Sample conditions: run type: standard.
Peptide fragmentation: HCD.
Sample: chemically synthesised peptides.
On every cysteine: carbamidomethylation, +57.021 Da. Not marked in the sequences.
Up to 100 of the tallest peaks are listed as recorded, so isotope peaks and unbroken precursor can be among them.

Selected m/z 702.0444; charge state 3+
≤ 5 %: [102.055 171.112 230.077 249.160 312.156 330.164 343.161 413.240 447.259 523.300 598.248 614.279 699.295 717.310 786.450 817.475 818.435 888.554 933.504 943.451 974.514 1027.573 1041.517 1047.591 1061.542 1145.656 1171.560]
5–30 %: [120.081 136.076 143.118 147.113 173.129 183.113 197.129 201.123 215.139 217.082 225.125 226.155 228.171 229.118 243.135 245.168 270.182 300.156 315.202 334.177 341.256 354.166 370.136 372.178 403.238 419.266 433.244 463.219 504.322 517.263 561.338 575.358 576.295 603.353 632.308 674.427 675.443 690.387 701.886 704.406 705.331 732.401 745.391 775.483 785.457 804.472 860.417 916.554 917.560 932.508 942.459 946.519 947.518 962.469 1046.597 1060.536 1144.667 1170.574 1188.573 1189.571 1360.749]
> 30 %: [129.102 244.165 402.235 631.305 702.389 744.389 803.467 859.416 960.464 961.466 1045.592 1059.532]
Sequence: VKLYGIEIEVTDINDSAPK
Certainty: high
Mods: none
Chemical formula: C94H154N22O32
Theoretical neutral mass: 2103.1100 Da
Bond coverage: 17 of 18
Neutral mass: 2103.111 Da
Matched peaks: 147.113 y1+, 244.165 y2+, 315.202 y3+, 402.235 y4+, 517.263 y5+, 631.305 y6+, 744.389 y7+, 859.416 y8+, 960.464 y9+, 1059.532 y10+, 1188.573 y11+, 228.171 b2+, 341.256 b3+, 504.322 b4+, 561.338 b5+, 674.427 b6+, 803.467 b7+, 916.554 b8+, 1045.592 b9+, 523.300 b9++, 1144.667 b10+, 129.102 y1-H2O+, 226.155 y2-H2O+, 614.279 y6-NH3+, 942.459 y9-H2O+, 1041.517 y10-H2O+, 1170.574 y11-H2O+, 785.457 b7-H2O+, 888.554 a8+, 143.118 int(GI-CO), 171.112 int(GI), 173.129 int(VT-CO), 183.113 int(VT-H2O), 201.123 int(VT), 215.139 int(IE-CO), 217.082 int(TD), 225.125 int(IE-H2O), 229.118 int(EV), 230.077 int(ND), 243.135 int(IE), 300.156 int(GIE), 312.156 int(EVT-H2O), 330.164 int(EVT), 334.177 int(LYG), 343.161 int(DIN), 354.166 int(EIE-H2O), 372.178 int(EIE), 413.240 int(GIEI), 447.259 int(LYGI), 463.219 int(YGIE), 102.055 imm E, 136.076 imm Y, 245.168 y2+ isotope, 403.238 y4+ isotope, 632.308 y6+ isotope, 745.391 y7+ isotope, 804.472 b7+ isotope, 860.417 y8+ isotope, 917.560 b8+ isotope, 961.466 y9+ isotope, 962.469 y9+ 2nd isotope, 1046.597 b9+ isotope, 1047.591 b9+ 2nd isotope, 1060.536 y10+ isotope, 1061.542 y10+ 2nd isotope, 1189.571 y11+ isotope